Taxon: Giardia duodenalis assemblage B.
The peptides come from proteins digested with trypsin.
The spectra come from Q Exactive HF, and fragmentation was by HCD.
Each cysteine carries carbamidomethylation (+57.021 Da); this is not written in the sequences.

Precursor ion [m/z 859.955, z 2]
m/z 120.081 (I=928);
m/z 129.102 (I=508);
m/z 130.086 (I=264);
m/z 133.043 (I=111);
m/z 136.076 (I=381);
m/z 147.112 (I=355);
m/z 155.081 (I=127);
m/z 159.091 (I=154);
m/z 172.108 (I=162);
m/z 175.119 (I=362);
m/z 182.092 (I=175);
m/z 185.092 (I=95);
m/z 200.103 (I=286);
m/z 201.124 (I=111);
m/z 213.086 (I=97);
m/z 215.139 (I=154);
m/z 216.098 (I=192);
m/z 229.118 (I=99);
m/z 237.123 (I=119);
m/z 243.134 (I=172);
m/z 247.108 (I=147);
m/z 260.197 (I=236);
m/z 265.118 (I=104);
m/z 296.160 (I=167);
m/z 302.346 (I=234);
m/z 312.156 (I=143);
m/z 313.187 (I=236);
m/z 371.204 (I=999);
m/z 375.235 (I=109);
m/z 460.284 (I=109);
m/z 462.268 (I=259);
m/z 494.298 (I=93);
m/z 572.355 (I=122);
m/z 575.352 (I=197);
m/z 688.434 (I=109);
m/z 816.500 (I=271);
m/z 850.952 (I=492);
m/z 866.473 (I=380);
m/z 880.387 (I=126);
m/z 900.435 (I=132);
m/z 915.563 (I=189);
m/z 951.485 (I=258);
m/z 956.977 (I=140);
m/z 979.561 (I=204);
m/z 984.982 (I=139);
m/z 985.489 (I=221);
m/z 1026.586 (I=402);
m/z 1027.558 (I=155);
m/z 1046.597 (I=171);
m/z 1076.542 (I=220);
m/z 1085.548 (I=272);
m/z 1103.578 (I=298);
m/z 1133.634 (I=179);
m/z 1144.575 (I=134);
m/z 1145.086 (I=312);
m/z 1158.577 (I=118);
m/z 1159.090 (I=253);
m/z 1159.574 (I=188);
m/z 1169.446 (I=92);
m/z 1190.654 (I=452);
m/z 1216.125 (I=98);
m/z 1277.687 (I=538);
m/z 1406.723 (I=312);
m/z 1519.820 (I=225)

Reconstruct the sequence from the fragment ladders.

In neutral form, the 2+ precursor at m/z 859.955 has a mass of 1717.895 Da.

In the y series, reading runs from the C-terminus and begins at water plus a proton (19.018):
y1 175.119: +156.101 = R
y3 375.235: +200.116 = tentatively L/I + S, or T + V, order unknown
y4 462.268: +87.033 = S
y5 575.352: +113.084 = L/I
y6 688.434: +113.082 = L/I
y7 816.500: +128.066 = Q
y8 915.563: +99.063 = V
y9 1046.597: +131.034 = M
y10 1133.634: +87.037 = S
y11 1190.654: +57.020 = G
y12 1277.687: +87.033 = S
y13 1406.723: +129.036 = E
y14 1519.820: +113.097 = L/I
MH+ - last y ion: 199.08 = tentatively A + Q, order unknown

Starting from a proton (1.007), the b series reads from the N-terminus:
b2 200.103: +199.096 = tentatively A + Q, order unknown
b3 313.187: +113.084 = L/I
b(n) 1144.575: +831.388 = an unresolved gap

Result: <199.096>LESGSMVQLLS<200.116>R, incomplete where a mass is shown. L = Leu or Ile.

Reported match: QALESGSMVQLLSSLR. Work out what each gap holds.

199.096 Da is QA, whose residues add up to 199.096.
200.116 Da is SL, whose residues add up to 200.116.
Its calculated mass is 1717.903 Da, and the precursor gives 1717.895.

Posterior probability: 99%
Assigned peaks:
y_1 +R	175.119
y_3 +SL	375.235
y_4 +S	462.268
y_5 +L	575.352
y_6 +L	688.434
y_7 +Q	816.500
y_8 +V	915.563
y_9 +M	1046.597
y_10 +S	1133.634
y_11 +G	1190.654
y_12 +S	1277.687
y_13 +E	1406.723
y_14 +L	1519.820
b_2 +QA	200.103
b_3 +L	313.187
b_11	1144.575
b_2-H2O	182.092
b_3-NH3	296.160
a_2	172.108
p-H2O²⁺	850.952